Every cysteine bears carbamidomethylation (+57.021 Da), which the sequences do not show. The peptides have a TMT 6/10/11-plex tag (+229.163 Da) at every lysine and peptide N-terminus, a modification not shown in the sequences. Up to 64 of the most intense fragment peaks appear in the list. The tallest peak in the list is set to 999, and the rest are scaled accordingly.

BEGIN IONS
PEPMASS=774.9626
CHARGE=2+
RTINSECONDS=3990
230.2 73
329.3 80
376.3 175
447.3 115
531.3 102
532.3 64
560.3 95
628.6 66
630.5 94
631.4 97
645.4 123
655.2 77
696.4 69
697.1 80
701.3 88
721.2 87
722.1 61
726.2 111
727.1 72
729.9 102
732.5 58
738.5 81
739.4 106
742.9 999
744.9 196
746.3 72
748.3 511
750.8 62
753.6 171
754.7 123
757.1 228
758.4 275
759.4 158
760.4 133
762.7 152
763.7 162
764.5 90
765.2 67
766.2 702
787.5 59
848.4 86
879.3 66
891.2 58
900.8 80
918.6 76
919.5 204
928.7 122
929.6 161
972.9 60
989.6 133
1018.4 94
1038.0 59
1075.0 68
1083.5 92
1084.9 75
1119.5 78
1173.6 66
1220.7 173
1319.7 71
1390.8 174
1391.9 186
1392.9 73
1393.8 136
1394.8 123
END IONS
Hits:
#1 VTTVCQALAK - firm
PTMs: only the fixed ones; Formula: C62[13C]8H123N15[15N]2O19S; Precursor mass error: -0.3 ppm; Backbone bonds with an ion: 8 of 9; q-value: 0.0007; Organism: Homo sapiens; Measured neutral mass: 1547.911 Da; Specificity: one end was not made by the enzyme; Order not shown by the fragments: C5-Q6
Peak labels:
precursor-H2O 2+: 766.2
y6: 919.5
y1: 376.3
y9: 1220.7
b7: 989.6
y2: 447.3
b3: 531.3
y4: 631.4
y3 or y8 2+: 560.3
b4: 630.5
b1: 329.3
y8: 1119.5
b6: 918.6
b9: 1173.6

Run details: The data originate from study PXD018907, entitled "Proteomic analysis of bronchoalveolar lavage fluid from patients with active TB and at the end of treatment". Organism(s): Homo sapiens. Recorded for this sample: material: bronchoalveolar lavage fluid supernatant; mixed groups: active TB pretreatment and end of treatment in one TMT set; extract: albumin and IgG depleted, C18 StageTip fractionated peptides; fraction: fraction 7. Digest: trypsin. Acquisition: CID on Orbitrap Fusion Lumos. The fragment scans are low resolution (about ±0.5 m/z).